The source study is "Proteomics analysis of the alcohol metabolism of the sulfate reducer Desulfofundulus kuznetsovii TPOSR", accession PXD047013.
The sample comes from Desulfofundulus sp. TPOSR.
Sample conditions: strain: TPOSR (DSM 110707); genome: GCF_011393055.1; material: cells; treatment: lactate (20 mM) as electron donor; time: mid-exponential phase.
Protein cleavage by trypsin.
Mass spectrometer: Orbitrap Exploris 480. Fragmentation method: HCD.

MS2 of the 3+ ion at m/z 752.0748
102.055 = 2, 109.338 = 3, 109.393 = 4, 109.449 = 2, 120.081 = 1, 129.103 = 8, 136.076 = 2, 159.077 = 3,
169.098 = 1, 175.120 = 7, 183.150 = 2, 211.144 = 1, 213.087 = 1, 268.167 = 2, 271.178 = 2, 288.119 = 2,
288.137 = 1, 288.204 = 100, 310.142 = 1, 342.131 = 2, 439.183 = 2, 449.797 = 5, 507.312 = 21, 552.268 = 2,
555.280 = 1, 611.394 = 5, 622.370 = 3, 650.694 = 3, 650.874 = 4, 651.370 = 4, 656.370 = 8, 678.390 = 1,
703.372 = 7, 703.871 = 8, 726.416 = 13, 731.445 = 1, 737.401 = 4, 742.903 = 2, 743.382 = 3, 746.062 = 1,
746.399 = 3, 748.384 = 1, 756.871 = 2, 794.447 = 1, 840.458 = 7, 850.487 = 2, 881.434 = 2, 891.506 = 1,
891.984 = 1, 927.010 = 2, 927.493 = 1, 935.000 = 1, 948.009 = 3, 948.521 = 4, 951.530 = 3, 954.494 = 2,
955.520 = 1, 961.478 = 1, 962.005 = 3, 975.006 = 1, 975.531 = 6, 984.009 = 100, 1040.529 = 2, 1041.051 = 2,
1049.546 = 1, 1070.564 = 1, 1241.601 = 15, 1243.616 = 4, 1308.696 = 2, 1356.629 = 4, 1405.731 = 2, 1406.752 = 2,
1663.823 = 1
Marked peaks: 175.120 (y1 +R), 288.204 (y2 +I), 449.797 (y7++), 507.312 (y8++ +D), 678.390 (y11++ +VQD), 656.370 (y17+++), 159.077 (b2 +TG), 288.119 (b3 +E), 555.280 (b6 +PAV), 1241.601 (b12), 1356.629 (b13 +D), 756.871 (b14++ +R), 984.009 (b18++), 271.178 (y2-NH3), 611.394 (y5-H2O), 927.010 (y16-NH3++), 975.531 (y17-NH3++), 881.434 (b9-H2O), 975.006 (b18-H2O++), 746.399 (prec-NH3+++), 169.098 (internal PA), 268.167 (internal PAV), 288.137 (internal VMG), 102.055 (imm E)
Peptide: TGEPAVMGRVQDDRLILDIR [highly likely, 90%]
Molecular formula: C95H164N30O31S
Theoretical neutral mass: 2253.1899 Da
Intensity explained: 68%
Cleavages seen: 9 of 19
Protein match: L-seryl-tRNA(Sec) selenium transferase (selA, A0A1M6J5Z7)
Position in protein: 430-449
Order not fixed by the main ion series: T1-G2, P4-V6, M7-R9, V10-D12, L15-D18